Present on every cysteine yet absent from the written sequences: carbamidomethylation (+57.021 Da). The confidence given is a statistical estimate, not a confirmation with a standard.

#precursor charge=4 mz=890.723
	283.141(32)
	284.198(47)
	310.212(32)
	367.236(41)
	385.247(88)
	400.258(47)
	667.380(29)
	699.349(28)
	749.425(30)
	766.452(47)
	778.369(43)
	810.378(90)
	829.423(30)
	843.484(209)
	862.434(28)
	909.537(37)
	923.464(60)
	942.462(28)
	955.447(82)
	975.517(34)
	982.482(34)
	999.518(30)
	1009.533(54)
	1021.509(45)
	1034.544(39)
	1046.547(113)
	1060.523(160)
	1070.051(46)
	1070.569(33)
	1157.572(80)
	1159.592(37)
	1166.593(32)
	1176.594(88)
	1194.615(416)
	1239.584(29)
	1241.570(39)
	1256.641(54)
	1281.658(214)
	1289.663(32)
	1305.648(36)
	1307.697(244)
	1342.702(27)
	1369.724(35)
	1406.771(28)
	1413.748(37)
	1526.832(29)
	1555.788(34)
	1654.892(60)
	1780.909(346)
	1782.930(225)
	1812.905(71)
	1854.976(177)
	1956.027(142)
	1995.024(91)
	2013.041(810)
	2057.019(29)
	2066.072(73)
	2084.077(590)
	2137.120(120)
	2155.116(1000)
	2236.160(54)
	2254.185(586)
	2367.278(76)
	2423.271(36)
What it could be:
1. LGLTPANVNGAGQIVAAGTAEQLAALAEDKPEGTRR, probability 90%
Mods: none | Bonds covered: 16 of 35 | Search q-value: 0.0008 | Source protein: [acyl-carrier-protein] S-malonyltransferase (fabD, A0ABY3Z7P4) | Observed mass: 3558.863 Da | Stretches of unproven order: L1-L3, P5-N7, N9-Q13, A20-E21, A25-D29, K30-R36
Peak annotations:
* 283.141 = internal-PAN
* 284.198 = b3+
* 367.236 = b4-H2O+
* 385.247 = b4+
* 667.380 = b7+
* 749.425 = b8-NH3+
* 766.452 = b8+
* 843.484 = y7+
* 1176.594 = b13-NH3+
* 1342.702 = y12+
* 1413.748 = y13+
* 1526.832 = y14+
* 1654.892 = y15+
* 1854.976 = y17+
* 1956.027 = y18+
* 1995.024 = y19-H2O+
* 2013.041 = y19+
* 2066.072 = y20-H2O+
* 2084.077 = y20+
* 2137.120 = y21-H2O+
* 2155.116 = y21+
* 2236.160 = y22-H2O+
* 2254.185 = y22+
* 2367.278 = y23+

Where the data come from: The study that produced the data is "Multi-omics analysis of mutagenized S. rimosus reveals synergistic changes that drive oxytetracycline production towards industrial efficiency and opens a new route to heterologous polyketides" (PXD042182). The analysed material came from Streptomyces rimosus subsp. rimosus. Experimental condition: material: cells. The sample was digested using trypsin. For these measurements the instrument was Q Exactive HF. Fragment m/z values are singly charged equivalents where a charge could be assigned, and as recorded otherwise.